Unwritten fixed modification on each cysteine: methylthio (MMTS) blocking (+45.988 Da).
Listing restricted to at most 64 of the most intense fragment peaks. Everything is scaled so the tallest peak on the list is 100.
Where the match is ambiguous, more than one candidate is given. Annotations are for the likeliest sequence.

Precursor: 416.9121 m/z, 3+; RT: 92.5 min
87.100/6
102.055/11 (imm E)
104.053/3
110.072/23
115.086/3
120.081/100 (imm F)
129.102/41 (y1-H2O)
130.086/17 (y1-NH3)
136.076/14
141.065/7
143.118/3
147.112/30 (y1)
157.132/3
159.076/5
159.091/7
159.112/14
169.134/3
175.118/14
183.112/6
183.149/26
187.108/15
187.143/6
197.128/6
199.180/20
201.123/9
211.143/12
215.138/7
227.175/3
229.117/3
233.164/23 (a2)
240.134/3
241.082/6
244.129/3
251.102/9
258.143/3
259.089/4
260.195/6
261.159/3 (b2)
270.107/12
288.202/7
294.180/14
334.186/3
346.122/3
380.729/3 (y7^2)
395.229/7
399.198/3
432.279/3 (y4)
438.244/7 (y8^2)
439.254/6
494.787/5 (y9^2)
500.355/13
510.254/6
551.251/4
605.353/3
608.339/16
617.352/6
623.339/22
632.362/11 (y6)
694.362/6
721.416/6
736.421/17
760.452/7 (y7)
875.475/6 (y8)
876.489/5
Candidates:
1) FLLDKAEVSVK [very high]
Mods: none | Elemental formula: C58H97N13O17 | Calculated mass: 1247.7125 Da | Precursor error: +1.5 ppm | Explained intensity: 40% | Protein: DNA repair protein RAD5 (RAD5, P32849) | Protein positions: 806-816 | Protein's organism: Saccharomyces cerevisiae | Measured neutral mass: 1247.714 Da | Stretches of unproven order: F1-L2, A6-E7, V8-V10

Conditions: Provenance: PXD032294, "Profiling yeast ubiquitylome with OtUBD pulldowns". Taxonomy: Saccharomyces cerevisiae. Sample conditions: material: whole cell lysate, affinity pulldown eluate; medium: YPD; time: mid-exponential phase. Proteolytic enzyme: trypsin. For these measurements the instrument was Q Exactive.